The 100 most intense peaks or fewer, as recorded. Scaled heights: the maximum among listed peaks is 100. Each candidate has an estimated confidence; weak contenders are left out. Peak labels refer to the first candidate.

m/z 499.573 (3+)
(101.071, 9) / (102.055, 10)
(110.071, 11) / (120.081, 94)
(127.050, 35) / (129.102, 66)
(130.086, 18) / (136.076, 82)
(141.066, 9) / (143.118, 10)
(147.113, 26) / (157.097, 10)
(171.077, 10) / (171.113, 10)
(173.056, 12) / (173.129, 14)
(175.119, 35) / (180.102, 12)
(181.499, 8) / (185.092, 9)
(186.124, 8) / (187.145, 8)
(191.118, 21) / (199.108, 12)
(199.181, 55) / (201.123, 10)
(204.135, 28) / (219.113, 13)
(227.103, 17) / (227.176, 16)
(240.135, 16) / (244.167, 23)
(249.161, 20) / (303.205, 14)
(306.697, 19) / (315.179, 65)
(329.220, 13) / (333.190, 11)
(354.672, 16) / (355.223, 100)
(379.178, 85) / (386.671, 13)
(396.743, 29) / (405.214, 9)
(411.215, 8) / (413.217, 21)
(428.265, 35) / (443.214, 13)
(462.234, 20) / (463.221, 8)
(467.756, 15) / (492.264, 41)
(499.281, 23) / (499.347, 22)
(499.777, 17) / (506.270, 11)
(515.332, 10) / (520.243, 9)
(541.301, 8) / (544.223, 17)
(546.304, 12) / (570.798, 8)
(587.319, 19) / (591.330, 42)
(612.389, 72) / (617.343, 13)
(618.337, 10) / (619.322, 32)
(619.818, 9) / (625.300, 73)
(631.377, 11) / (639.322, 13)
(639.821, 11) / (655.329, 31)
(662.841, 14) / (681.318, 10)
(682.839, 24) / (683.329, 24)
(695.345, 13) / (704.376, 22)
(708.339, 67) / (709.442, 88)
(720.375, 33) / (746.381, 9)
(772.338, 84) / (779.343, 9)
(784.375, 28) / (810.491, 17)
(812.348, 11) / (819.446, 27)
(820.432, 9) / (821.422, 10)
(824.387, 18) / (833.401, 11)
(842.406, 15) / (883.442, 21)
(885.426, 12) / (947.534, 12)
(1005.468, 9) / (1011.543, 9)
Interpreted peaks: 379.18 -> y3; 136.08 -> immonium Y; 315.18 -> y3-CH4SO; 591.33 -> y5-CH4SO; 492.26 -> y4; 175.12 -> y1; 428.27 -> y4-CH4SO; 720.38 -> y6-CH4SO; 619.32 -> y10^2; 655.33 -> y5; 784.38 -> y6; 819.45 -> y7-CH4SO; 883.44 -> y7; 413.22 -> y10^3; 587.32 -> y10-CH4SO^2; 824.39 -> b8-H2O; 842.41 -> b8; 662.84 -> y11^2; 695.35 -> b7-H2O; 173.06 -> b2; 947.53 -> y8-CH4SO; 506.27 -> y8^2; 102.06 -> immonium E; 1011.54 -> y8; 1005.47 -> b9; 746.38 -> internal PEKVEY; 619.82 -> y10^2 M+1; 570.80 -> y9^2; 463.22 -> internal EYIG
Putative IDs:
- GDSPEKVEYIGM(ox)R: 99%
Mods: oxidation on M12
Calculated monoisotopic mass: 1495.6977 Da
Share of listed intensity explained: 32%
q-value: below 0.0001
Order not shown by the fragments: G1-D2, G11-M12

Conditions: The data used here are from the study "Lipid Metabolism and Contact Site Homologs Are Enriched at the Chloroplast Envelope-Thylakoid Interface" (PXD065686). The origin of the sample is Lathyrus oleraceus. Digestion: trypsin. The spectra were recorded on Orbitrap Eclipse.